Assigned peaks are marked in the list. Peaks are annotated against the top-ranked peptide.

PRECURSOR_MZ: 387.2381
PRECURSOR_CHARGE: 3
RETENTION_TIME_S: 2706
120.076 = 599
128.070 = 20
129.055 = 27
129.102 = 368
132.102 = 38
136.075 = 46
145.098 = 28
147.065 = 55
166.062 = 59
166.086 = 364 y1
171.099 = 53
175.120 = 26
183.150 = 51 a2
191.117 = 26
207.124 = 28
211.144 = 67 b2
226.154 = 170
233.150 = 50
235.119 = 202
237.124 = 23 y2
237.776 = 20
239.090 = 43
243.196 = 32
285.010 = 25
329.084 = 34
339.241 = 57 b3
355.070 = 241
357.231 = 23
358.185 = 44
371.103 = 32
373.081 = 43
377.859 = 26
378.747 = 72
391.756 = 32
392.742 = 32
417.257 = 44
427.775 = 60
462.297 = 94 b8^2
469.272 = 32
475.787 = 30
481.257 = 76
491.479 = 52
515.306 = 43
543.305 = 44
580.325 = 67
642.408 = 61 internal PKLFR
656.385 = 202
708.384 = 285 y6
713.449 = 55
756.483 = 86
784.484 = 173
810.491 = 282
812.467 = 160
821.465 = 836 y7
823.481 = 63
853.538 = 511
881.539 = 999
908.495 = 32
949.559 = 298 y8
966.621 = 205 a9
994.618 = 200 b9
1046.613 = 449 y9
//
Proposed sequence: IPKLFRPAAF (confident, 99%)
PTMs: none
Precursor error: +1.0 ppm
Share of listed intensity explained: 35%
Bonds covered: 6 of 9
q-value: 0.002
Protein match: Sideroflexin-4 (SFXN4, Q6P4A7)
Residues: 104-113
Protein's organism: Homo sapiens
Neutral mass: 1158.692 Da

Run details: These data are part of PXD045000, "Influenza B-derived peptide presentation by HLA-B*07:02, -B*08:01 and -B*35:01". The sample comes from Homo sapiens. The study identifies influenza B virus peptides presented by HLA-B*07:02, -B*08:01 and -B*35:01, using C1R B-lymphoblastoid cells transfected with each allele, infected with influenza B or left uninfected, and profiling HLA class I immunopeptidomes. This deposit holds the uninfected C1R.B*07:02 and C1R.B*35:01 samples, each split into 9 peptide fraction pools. Sample conditions: strain: C1R.B*07:02; material: B-lymphoblastoid cells; genotype: transfected with HLA-B*07:02; treatment: uninfected; extract: HLA class I peptides immunopurified with W6/32 antibody; fraction: pool 6. The workflow contained no protease digestion step. Spectra were acquired on Q Exactive.